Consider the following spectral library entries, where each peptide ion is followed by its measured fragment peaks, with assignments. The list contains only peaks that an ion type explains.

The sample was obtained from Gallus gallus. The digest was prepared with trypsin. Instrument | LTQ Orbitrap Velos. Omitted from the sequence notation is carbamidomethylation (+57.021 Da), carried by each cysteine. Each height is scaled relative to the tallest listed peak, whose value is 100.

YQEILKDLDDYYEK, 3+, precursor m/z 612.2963
[
m/z=101.072 i=5.0 ion=imm(Q)
m/z=102.055 i=9.8 ion=imm(E)
m/z=129.103 i=35.2 ion=y1-H2O
m/z=130.087 i=5.5 ion=y1-NH3
m/z=136.076 i=100.0 ion=imm(Y)
m/z=147.113 i=11.1 ion=y1
m/z=258.145 i=5.2 ion=y2-H2O
m/z=275.103 i=4.2 ion=b2-NH3
m/z=292.129 i=9.4 ion=b2
m/z=594.776 i=3.7 ion=y9^2+
m/z=602.281 i=4.4 ion=y4
m/z=836.411 i=3.5 ion=y13^2+
m/z=1060.453 i=12.4 ion=y8
m/z=1188.542 i=3.8 ion=y9
m/z=1301.624 i=6.2 ion=y10
m/z=1414.709 i=3.8 ion=y11
m/z=1525.736 i=8.7 ion=y12-H2O
m/z=1543.754 i=23.5 ion=y12
m/z=1653.805 i=5.0 ion=y13-H2O
m/z=1654.785 i=16.8 ion=y13-NH3
]
Confidence in the match: high

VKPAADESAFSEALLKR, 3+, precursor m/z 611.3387
[
m/z=102.055 i=11.2 ion=imm(E)
m/z=120.081 i=27.2 ion=imm(F)
m/z=175.119 i=20.0 ion=y1
m/z=228.171 i=8.8 ion=b2
m/z=718.871 i=7.9 ion=y13^2+
m/z=754.396 i=5.6 ion=y14^2+
m/z=816.503 i=6.6 ion=y7
m/z=963.568 i=6.0 ion=y8
m/z=1034.582 i=5.7 ion=y9
m/z=1121.632 i=7.8 ion=y10
m/z=1587.802 i=6.1 ion=y15-NH3
m/z=1604.828 i=100.0 ion=y15
]
Confidence in the match: fairly high

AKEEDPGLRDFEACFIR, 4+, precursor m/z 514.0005
[
m/z=102.056 i=26.5 ion=imm(E)
m/z=120.081 i=67.5 ion=imm(F)
m/z=133.043 i=47.7 ion=imm(C(cam))
m/z=175.119 i=36.7 ion=y1
m/z=183.113 i=8.6 ion=b2-NH3
m/z=200.140 i=19.5 ion=b2
m/z=271.176 i=6.8 ion=y2-NH3
m/z=288.203 i=36.1 ion=y2
m/z=435.272 i=100.0 ion=y3
m/z=458.226 i=6.1 ion=b4
m/z=494.251 i=7.2 ion=y12^3+
m/z=539.294 i=6.4 ion=int. PGLRD
m/z=573.252 i=43.9 ion=b5
m/z=595.303 i=92.5 ion=y4
m/z=666.340 i=32.9 ion=y5
m/z=686.364 i=8.0 ion=int. PGLRDF
m/z=1111.538 i=13.8 ion=b10
m/z=1230.610 i=16.9 ion=a11
m/z=1258.604 i=38.4 ion=b11
m/z=1308.645 i=8.0 ion=y10-H2O
m/z=1365.675 i=12.9 ion=y11-H2O
m/z=1383.676 i=21.5 ion=y11
m/z=1387.649 i=57.0 ion=b12
m/z=1440.670 i=7.3 ion=b13-H2O
m/z=1458.689 i=25.5 ion=b13
m/z=1462.723 i=19.2 ion=y12-H2O
m/z=1480.734 i=12.7 ion=y12
]
Confidence in the match: high

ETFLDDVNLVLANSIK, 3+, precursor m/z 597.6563
[
m/z=102.055 i=16.6 ion=a1
m/z=120.081 i=64.0 ion=imm(F)
m/z=129.103 i=21.0 ion=y1-H2O
m/z=130.087 i=4.5 ion=y1-NH3
m/z=147.113 i=12.8 ion=y1
m/z=173.129 i=20.4 ion=int. SI-CO
m/z=185.128 i=10.0 ion=int. LA
m/z=185.165 i=10.1 ion=int. LV-CO
m/z=200.140 i=3.3 ion=int. NL-CO
m/z=201.123 i=16.3 ion=int. SI
m/z=203.103 i=3.7 ion=a2
m/z=213.087 i=11.3 ion=b2-H2O
m/z=213.160 i=3.8 ion=int. LV
m/z=228.134 i=4.5 ion=int. NL
m/z=229.118 i=8.8 ion=int. LD
m/z=233.165 i=8.9 ion=int. FL-CO
m/z=261.160 i=2.4 ion=int. FL
m/z=347.230 i=5.3 ion=y3
m/z=360.156 i=3.6 ion=b3-H2O
m/z=376.185 i=2.7 ion=int. FLD
m/z=378.168 i=2.1 ion=b3
m/z=386.204 i=2.2 ion=int. LANS
m/z=461.270 i=11.8 ion=y4
m/z=473.238 i=4.9 ion=b4-H2O
m/z=532.309 i=36.6 ion=y5
m/z=628.372 i=3.2 ion=y6-NH3
m/z=645.394 i=100.0 ion=y6
m/z=703.290 i=2.3 ion=b6-H2O
m/z=721.300 i=6.8 ion=b6
m/z=744.460 i=40.3 ion=y7
m/z=857.552 i=3.0 ion=y8
m/z=917.389 i=1.9 ion=b8-NH3
m/z=934.414 i=4.7 ion=b8
m/z=971.578 i=2.7 ion=y9
m/z=1029.479 i=3.8 ion=b9-H2O
]
Confidence in the match: high